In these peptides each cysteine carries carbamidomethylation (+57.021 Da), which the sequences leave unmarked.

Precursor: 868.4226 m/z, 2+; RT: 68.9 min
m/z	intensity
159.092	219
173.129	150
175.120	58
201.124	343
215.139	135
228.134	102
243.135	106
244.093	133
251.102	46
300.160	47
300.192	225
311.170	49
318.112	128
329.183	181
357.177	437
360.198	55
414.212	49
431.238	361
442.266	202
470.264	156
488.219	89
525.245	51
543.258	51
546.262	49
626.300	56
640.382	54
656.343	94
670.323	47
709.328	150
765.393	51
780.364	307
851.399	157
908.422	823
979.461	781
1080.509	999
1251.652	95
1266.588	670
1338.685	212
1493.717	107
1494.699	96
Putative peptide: IEGGLWTAGAAYDAGAGR (confidence 99%)
Modifications: none; Molecular formula: C76H114N22O25; Calculated monoisotopic mass: 1734.8325 Da; Precursor error: -1.1 ppm; Explained intensity: 79%; Bond coverage: 14 of 17; Source protein: Uncharacterized protein (Pden_5134, A1BCF0); Residues: 189-206; Species: Paracoccus denitrificans
Fragment matches: 159.092: imm W; 175.120: y1; 215.139: a2; 228.134: int(GGL); 243.135: b2; 244.093: int(EGG); 300.160: b3; 329.183: a4; 357.177: b4; 360.198: y4; 414.212: y5-NH3; 431.238: y5; 442.266: a5; 470.264: b5; 546.262: y6; 656.343: b6; 709.328: y7; 780.364: y8; 851.399: y9; 908.422: y10; 979.461: y11; 1080.509: y12; 1266.588: y13; 1493.717: y16

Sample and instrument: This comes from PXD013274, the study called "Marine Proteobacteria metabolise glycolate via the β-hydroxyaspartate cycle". Source organism: Paracoccus denitrificans PD1222. Mid-exponential cells in minimal medium with succinate or glycolate; SDS lysis with heat and sonication, TCEP reduction, iodoacetamide alkylation, SP3 cleanup, trypsin digestion, C18 desalting; LC-MS/MS on Q Exactive. Sample details: strain: PD1222; material: cells; time: mid-exponential phase; extract: SDS lysate, tryptic peptides (SP3). Proteins were subjected to digestion with trypsin. Instrument of acquisition: Q Exactive.